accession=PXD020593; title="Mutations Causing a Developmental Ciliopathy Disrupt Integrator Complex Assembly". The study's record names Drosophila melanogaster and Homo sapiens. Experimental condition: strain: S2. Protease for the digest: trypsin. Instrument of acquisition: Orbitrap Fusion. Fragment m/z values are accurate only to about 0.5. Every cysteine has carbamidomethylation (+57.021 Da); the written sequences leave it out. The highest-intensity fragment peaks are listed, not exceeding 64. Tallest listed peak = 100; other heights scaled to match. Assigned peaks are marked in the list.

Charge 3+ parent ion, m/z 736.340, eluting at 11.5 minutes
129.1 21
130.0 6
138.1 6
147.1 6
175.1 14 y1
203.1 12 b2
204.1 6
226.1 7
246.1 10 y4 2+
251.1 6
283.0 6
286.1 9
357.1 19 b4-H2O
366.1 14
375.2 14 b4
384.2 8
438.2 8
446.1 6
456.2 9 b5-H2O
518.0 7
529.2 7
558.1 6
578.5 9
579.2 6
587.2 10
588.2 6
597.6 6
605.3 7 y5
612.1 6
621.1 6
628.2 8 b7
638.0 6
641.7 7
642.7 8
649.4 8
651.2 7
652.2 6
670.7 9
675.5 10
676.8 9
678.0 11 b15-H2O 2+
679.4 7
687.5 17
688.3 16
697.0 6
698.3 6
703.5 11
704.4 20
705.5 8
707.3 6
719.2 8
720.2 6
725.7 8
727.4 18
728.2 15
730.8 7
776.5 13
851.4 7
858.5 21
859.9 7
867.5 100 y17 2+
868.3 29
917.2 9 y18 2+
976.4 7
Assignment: TTTAVPGAGTPESSDDDNSTKR (90%)
Chemical formula: C87H143N27O40 | Calculated mass: 2205.9986 Da | Bonds covered: 7 of 21 | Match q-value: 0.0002 | Observed mass: 2205.998 Da | Stretches of unproven order: T3-A4, P6-G7, A8-D17, S19-K21